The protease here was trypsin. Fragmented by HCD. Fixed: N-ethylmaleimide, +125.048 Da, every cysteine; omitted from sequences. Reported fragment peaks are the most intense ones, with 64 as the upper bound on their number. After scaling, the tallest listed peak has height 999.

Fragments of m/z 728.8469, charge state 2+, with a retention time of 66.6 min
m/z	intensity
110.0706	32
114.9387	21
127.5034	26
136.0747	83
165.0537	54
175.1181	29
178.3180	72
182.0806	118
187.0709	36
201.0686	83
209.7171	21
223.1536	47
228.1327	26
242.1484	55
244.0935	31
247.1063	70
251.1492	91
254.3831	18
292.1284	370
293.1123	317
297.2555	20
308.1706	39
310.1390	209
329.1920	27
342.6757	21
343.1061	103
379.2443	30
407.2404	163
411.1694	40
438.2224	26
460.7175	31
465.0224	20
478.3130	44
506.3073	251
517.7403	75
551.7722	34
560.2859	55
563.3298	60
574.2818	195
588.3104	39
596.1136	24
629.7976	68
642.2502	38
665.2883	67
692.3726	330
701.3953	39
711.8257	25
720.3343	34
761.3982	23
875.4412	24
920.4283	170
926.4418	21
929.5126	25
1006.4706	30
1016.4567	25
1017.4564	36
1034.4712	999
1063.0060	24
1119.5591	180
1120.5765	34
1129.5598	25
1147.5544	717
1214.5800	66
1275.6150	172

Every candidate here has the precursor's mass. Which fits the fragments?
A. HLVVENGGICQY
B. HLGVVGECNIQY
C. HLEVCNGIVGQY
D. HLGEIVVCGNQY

(B)

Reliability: 99%
Assignments: imm H 110.0706; imm Y 136.0747; y1 182.0806; GE internal 187.0709; a2 223.1536; NI internal 228.1327; IQ internal 242.1484; b2 251.1492; y2-H2O 292.1284; y2-NH3 293.1123; b3 308.1706; y2 310.1390; CN internal 343.1061; a4 379.2443; b4 407.2404; b8++ 460.7175; a5 478.3130; b5 506.3073; b9++ 517.7403; b6 563.3298; b10++ 574.2818; b11-NH3++ 629.7976; b7 692.3726; precursor-NH3++ 720.3343; b8 920.4283; a9 1006.4706; b9-H2O 1016.4567; b9 1034.4712; a10 1119.5591; b10 1147.5544; b11 1275.6150